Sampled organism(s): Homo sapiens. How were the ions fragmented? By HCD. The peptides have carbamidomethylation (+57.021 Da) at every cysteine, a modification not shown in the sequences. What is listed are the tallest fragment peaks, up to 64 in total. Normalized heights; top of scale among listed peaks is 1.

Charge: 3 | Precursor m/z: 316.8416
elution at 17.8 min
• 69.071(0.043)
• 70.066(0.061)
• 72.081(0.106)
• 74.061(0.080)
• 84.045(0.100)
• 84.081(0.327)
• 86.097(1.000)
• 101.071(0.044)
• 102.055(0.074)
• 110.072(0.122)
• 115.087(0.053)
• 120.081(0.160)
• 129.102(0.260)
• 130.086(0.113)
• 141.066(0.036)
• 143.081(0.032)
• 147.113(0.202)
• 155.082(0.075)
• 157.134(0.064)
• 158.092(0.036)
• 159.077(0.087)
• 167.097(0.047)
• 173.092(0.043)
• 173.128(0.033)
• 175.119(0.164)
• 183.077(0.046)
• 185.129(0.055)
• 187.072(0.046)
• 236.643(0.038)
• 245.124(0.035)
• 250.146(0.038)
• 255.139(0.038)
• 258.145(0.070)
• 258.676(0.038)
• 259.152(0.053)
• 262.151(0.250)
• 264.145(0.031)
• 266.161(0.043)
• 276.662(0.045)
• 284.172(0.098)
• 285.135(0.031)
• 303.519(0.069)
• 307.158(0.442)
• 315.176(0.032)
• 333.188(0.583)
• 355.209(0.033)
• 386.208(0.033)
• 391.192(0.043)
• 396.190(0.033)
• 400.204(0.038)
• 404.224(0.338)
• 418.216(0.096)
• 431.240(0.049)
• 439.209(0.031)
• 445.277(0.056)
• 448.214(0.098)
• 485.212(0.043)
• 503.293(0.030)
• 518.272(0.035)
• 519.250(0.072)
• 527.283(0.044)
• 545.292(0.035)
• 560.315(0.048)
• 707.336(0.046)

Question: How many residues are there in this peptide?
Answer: It has 9 residues.

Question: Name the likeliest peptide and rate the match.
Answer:
#1 IKDSTAASR, probability 99%

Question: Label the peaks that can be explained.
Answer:
175.119	y(1)+
262.151	y(2)+
333.188	y(3)+
167.097	y(3)++
404.224	y(4)+
707.336	y(7)+
418.216	y(8)++
545.292	b(5)+
158.092	y(1)-NH3+
245.124	y(2)-NH3+
315.176	y(3)-H2O+
527.283	b(5)-H2O+
264.145	b(5)-H2O++
115.087	int AA-CO
141.066	int AS-H2O
143.081	int AA
155.082	int TA-H2O
159.077	int AS
173.092	int TA
74.061	Imm-T
84.081	Imm-K-NH3
86.097	Imm-L/I

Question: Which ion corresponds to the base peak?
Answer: Assignment for m/z 86.097: Imm-L/I, i.e. the immonium ion of leucine or isoleucine.

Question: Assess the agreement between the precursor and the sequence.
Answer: The computed m/z is 316.8418; the error is therefore -0.7 ppm.

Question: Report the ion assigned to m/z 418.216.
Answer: The identity of the m/z 418.216 peak is y(8)++: the last 8 residues (KDSTAASR), charge 2+.

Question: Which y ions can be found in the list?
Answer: y1, y2, y3, y4, y7 and y8.